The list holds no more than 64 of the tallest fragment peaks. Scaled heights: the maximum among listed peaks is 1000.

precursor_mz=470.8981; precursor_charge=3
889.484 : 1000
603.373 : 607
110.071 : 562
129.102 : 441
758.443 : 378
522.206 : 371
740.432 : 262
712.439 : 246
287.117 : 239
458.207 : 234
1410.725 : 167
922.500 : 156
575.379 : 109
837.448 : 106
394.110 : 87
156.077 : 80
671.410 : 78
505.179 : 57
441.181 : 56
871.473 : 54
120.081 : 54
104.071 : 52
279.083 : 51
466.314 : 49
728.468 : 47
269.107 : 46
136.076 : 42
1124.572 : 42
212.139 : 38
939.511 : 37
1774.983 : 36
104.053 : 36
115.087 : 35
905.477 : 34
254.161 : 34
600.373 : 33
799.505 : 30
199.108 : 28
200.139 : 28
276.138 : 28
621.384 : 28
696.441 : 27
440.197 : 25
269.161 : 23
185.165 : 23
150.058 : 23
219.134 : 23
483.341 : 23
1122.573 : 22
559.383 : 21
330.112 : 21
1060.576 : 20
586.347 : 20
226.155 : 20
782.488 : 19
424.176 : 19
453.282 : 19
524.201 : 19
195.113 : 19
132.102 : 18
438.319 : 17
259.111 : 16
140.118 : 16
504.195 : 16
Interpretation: KM(ox)MDPRVLHHM [0.98]
Formula: C59H99N19O15S3
Calculated monoisotopic mass: 1409.6730 Da
Precursor error: -0.4 ppm
Bonds covered: 5 of 10
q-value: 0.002
From protein: Signal recognition particle subunit SRP54 (SRP54, P61011)
Location: 464-474
Taxon: Homo sapiens
Stretches of unproven order: K1-M2, M3-D4, P5-L8
Explained peaks:
150.06 → y1
287.12 → y2
424.18 → y3
889.48 → y7
276.14 → b2
522.21 → b4
1124.57 → b9
269.11 → y2-H2O
212.14 → b2-CH4SO
259.11 → b2-NH3
458.21 → b4-CH4SO
504.20 → b4-H2O
505.18 → b4-NH3
1060.58 → b9-CH4SO
394.11 → internal-M(ox)MD
466.31 → internal-PRVL
603.37 → internal-PRVLH
740.43 → internal-PRVLHH
104.05 → M immonium
110.07 → H immonium

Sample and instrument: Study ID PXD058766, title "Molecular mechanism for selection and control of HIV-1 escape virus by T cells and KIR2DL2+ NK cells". Organisms in this study: Homo sapiens and Human immunodeficiency virus 1. Experimental condition: strain: CD4.221-C*12:02; material: B lymphoblastoid cells; treatment: HIV-1 NL4-3 PolV472A infection; genotype: virus Pol V472A mutant; time: 3 days post infection; extract: HLA class I peptides (W6/32 immunoprecipitation); fraction: even fraction pool. No protease was added before measurement. Mass spectrometer used: Q Exactive HF.